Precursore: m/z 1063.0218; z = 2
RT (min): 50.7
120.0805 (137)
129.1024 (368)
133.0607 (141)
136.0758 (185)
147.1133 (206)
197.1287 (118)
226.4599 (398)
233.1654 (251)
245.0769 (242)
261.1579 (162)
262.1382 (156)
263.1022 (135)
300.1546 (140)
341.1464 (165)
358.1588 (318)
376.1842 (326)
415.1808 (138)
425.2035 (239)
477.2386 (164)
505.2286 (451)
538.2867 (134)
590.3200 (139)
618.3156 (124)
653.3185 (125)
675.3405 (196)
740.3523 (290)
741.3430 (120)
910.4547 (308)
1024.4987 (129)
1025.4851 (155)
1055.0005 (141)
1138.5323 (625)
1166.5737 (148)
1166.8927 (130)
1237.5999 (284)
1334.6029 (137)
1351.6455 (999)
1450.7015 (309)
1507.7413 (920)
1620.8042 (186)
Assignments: y1 147.11, y2 262.14, y3 425.20, y4 538.29, y5 653.32, y6 740.35, y8 910.45, y9 1024.50, y10 1138.53, y11 1237.60, y12 1351.65, y13 1450.70, y14 1507.74, y15 1620.80, b2 261.16, b3 376.18, b4 505.23, b5 618.32, b6 675.34, y1-H2O 129.10, y12-NH3 1334.60, a2 233.17, a5 590.32, internal DE 245.08, internal FD 263.10, internal ELG 300.15, internal DEL 358.16, internal DELG 415.18, Imm-F 120.08, Imm-Y 136.08
Peptide: LFDELGVNVNNGLSDLYDK (near certain, 99%)
Elemental formula: C94H145N23O33 | Calculated mass: 2124.0375 Da | Intensity explained: 83% | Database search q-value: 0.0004

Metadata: The study examines the function of DivIVA-domain proteins of Mycobacterium smegmatis, here the interaction partners of Msm5083 in lipid biogenesis. Anti-FLAG immunoprecipitates from a strain expressing 3XFLAG-tagged Msm5083 and from a control strain carrying the empty 3XFLAG vector, both grown 12 h, were compared in four biological replicates each. Sample conditions: organism: Mycobacterium smegmatis; material: cell lysate immunoprecipitate; treatment: anti-FLAG pull-down; time: 12 h growth. The proteins were cleaved with trypsin. Instrument = orbitrap; fragmentation = HCD.